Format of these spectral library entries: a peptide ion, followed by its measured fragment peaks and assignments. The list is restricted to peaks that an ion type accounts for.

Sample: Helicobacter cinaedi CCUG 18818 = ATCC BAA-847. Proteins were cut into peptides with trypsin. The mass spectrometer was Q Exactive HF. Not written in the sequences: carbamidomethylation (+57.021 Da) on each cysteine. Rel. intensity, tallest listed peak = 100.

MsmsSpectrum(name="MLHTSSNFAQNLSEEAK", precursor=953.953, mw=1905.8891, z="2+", mz_values=[110.07, 129.10, 147.11, 218.15, 239.11, 251.15, 329.18, 382.19, 476.24, 483.23, 563.27, 676.35, 790.40, 822.88, 831.89, 900.42, 901.41, 918.44, 989.46, 1117.51, 1136.58, 1250.60, 1337.65, 1424.66, 1507.70, 1525.71], intensity_values=[91, 41, 22, 34, 25, 16, 16, 100, 16, 17, 34, 19, 34, 42, 38, 19, 17, 34, 27, 20, 23, 27, 27, 36, 17, 49], label=["Imm-H", "y1-H2O", "y1", "y2", "int HT", "int LH", "y3-H2O", "b3", "y4", "b4", "y5", "y6", "y7", "y15-H2O++", "y15++", "b8-H2O", "y8-NH3", "y8", "b9", "b10", "y10", "y11", "y12", "y13", "y14-H2O", "y14"])
Reliability: 99%

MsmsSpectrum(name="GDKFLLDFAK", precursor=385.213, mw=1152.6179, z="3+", mz_values=[120.08, 129.10, 130.09, 147.11, 200.14, 218.15, 229.12, 235.11, 263.10, 283.14, 365.22, 430.21, 448.22, 480.24, 533.31, 561.30, 593.33], intensity_values=[70, 94, 35, 50, 14, 65, 19, 53, 39, 22, 33, 35, 55, 100, 19, 45, 20], label=["Imm-F", "y1-H2O", "y1-NH3", "y1", "y2-H2O", "y2", "int LD", "int DF-CO", "int DF", "b3-H2O", "y3", "b4-H2O", "b4", "y4", "a5", "b5", "y5"])
Reliability: 99%

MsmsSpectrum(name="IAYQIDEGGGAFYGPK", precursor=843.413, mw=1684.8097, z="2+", mz_values=[101.07, 120.08, 129.10, 136.08, 147.11, 157.13, 185.13, 207.11, 214.15, 226.15, 235.11, 242.15, 244.16, 245.08, 292.13, 301.19, 348.19, 363.17, 405.21, 448.26, 464.25, 476.25, 611.32, 660.82, 682.35, 739.38, 796.40, 853.42, 964.45, 982.46, 1079.48, 1097.49, 1210.57, 1321.61, 1338.63], intensity_values=[10, 4, 9, 98, 8, 15, 27, 11, 10, 11, 10, 7, 15, 5, 81, 44, 17, 24, 6, 5, 41, 21, 20, 11, 7, 11, 19, 64, 12, 40, 5, 100, 71, 15, 9], label=["Imm-Q", "Imm-F", "y1-H2O", "Imm-Y", "y1", "a2", "b2", "int AY-CO", "int QI-CO", "y2-H2O", "int AY", "int QI", "y2", "int DE", "int YQ", "y3", "b3", "int AYQ", "int YQI", "a4", "y4", "b4", "y5", "y13-H2O++", "y6", "y7", "y8", "y9", "y10-H2O", "y10", "y11-H2O", "y11", "y12", "y13-NH3", "y13"])
Reliability: 99%